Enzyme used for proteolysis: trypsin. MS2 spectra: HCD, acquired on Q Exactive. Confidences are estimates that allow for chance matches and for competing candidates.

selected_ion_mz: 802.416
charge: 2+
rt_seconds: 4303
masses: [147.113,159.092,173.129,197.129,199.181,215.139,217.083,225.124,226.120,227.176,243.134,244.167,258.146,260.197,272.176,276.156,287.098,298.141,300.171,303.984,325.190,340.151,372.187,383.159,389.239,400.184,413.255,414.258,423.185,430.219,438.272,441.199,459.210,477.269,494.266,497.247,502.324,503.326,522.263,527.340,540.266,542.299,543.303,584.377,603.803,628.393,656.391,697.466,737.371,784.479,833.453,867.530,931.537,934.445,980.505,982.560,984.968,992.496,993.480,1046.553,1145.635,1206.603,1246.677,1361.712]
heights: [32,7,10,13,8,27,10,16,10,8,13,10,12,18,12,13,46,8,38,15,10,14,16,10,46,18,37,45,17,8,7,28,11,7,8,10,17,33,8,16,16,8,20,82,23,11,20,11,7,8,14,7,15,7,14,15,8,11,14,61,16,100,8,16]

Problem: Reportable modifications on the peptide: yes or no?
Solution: Yes, namely oxidation on M8.

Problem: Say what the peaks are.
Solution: y1 147.113 | y2 260.197 | y5 584.377 | y6 697.466 | y8 931.537 | y9 1046.553 | y10 1145.635 | y11 1246.677 | y12 1361.712 | b2 243.134 | b4 459.210 | y8-CH4SO 867.530 | y9-CH4SO 982.560 | b2-H2O 225.124 | b3-H2O 340.151 | b4-H2O 441.199 | b5-H2O 540.266 | a2 215.139 | internal PQV 325.190 | internal IPQV 438.272

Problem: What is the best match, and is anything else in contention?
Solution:
  ELDTVDSM(+15.99)IPQVIK (prob. 99%)